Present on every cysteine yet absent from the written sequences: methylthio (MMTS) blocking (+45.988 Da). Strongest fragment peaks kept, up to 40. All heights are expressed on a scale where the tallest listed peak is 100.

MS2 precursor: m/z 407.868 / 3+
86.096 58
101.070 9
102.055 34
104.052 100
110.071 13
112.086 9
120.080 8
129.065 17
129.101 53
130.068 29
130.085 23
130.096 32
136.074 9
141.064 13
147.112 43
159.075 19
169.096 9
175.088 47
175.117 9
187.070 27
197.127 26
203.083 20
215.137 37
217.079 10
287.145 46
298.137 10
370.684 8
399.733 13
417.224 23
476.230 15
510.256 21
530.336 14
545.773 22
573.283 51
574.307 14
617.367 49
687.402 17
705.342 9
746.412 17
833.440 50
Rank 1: MAGESESNLRK
Posterior probability: 99%
Other candidates: n/a
Chemical formula: C48H84N16O19S
Calculated monoisotopic mass: 1220.5819 Da
Matched intensity: 64%
Source protein: Cell division control protein 48 (CDC48, P25694)
Location: 288-298
Fragment assignments:
mz,ion
86.096,imm L/I
101.070,internal-AG-CO
102.055,imm E
104.052,imm M
112.086,imm R-NH3
129.065,internal-AG
129.101,y1-H2O
130.085,y1-NH3
147.112,y1
159.075,internal-GE-CO
175.088,a2
187.070,internal-GE
203.083,b2
217.079,internal-ES
417.224,y7(2+)
510.256,y9(2+)
530.336,y4
545.773,y10(2+)
617.367,y5
746.412,y6
833.440,y7

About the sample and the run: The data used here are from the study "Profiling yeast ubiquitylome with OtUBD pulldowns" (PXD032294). Source species: Saccharomyces cerevisiae. Conditions of this sample: material: whole cell lysate, affinity pulldown eluate; medium: YPD; time: mid-exponential phase. Proteins were subjected to digestion with trypsin. The mass spectrometer was Q Exactive.